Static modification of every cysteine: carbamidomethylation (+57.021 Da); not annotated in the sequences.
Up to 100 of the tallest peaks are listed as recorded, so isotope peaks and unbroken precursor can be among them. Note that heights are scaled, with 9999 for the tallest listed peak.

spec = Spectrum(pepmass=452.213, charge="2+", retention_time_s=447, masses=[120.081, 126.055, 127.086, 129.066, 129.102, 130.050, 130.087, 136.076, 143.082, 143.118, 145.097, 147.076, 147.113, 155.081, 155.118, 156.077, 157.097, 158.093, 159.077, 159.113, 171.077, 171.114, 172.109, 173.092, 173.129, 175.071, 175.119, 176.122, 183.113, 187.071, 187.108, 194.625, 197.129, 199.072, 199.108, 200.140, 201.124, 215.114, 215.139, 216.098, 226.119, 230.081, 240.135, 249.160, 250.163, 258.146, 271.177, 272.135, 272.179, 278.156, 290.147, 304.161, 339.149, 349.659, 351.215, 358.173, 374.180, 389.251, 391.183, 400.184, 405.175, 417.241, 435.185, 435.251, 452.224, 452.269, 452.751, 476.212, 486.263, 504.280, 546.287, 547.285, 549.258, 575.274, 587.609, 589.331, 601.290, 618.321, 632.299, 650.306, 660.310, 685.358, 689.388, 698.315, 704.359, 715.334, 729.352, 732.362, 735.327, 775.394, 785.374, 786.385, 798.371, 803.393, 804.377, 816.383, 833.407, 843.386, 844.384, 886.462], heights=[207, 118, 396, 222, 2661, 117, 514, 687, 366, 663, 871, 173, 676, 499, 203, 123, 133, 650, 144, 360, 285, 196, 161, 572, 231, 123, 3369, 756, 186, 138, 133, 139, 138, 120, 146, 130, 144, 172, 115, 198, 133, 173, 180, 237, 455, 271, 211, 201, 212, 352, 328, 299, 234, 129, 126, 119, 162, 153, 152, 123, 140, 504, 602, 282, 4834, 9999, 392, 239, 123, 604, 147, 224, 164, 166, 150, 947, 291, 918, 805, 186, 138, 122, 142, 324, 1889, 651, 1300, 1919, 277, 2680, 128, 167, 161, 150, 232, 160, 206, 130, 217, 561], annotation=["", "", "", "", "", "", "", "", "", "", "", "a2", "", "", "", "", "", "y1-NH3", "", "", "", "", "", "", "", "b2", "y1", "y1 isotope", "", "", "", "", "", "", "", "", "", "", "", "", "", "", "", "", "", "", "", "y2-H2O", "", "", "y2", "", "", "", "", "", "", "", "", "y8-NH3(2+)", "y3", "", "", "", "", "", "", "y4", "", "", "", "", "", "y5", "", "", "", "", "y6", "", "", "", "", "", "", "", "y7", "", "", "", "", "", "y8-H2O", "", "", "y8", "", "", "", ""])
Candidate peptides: {"SSPGVADDR": "almost certain"}
PTMs: none; Molecular formula: C35H58N12O16; Cleavages seen: 8 of 8; Protein match: Laminin subunit alpha-5 (LAMA5, O15230); Termini: one end was not made by the enzyme

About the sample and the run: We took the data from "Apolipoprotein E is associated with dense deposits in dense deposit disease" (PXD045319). The sample was sourced from Homo sapiens. Conditions of this sample: material: laser-microdissected glomeruli (FFPE kidney biopsy). The protein sample was treated with trypsin for digestion.